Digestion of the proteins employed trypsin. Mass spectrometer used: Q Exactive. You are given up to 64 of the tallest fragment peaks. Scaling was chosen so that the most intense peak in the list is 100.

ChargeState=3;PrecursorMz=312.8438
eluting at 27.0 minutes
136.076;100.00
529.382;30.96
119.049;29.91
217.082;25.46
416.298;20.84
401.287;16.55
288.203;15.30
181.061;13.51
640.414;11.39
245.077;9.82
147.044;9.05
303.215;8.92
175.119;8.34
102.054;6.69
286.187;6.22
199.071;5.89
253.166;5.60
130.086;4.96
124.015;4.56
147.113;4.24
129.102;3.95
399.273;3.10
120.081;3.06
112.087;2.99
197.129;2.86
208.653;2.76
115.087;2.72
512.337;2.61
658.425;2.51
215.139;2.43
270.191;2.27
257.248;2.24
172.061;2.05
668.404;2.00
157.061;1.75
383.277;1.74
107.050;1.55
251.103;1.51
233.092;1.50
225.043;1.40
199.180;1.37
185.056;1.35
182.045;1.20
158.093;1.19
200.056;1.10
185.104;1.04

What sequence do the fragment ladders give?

The precursor at m/z 312.8438, charge 3+, has a neutral mass of 935.510 Da.

For the y series, read from the C-terminus and start from water plus a proton (19.018):
y1 147.113: +128.095 = K
y2 303.215: +156.102 = R
y3 416.298: +113.083 = L/I
y4 529.382: +113.084 = L/I
y5 658.425: +129.043 = E
Subtract the last y ion from the whole peptide (MH+): 278.09 = a mass that would fit D + Y, or F + M, or M + M(+15.99)

From these steps alone: [278.09 Da]ELLRK. Any L could be I.

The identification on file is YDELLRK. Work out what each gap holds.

YD accounts for the 278.09 gap (calc. 278.090).
Whole peptide: calculated 935.508 Da, measured 935.510.

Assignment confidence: 0.99
Peak labels: y1 (147.11), y2 (303.22), y3 (416.30), y3^2+ (208.65), y4 (529.38), y5 (658.43), y1-H2O (129.10), y1-NH3 (130.09), y2-NH3 (286.19), y3-NH3 (399.27), y5-H2O (640.41), a2 (251.10), internal DE-CO (217.08), internal DE (245.08), internal LR (270.19), internal LLR (383.28), imm. E (102.05), imm. R-NH3 (112.09), imm. Y (136.08)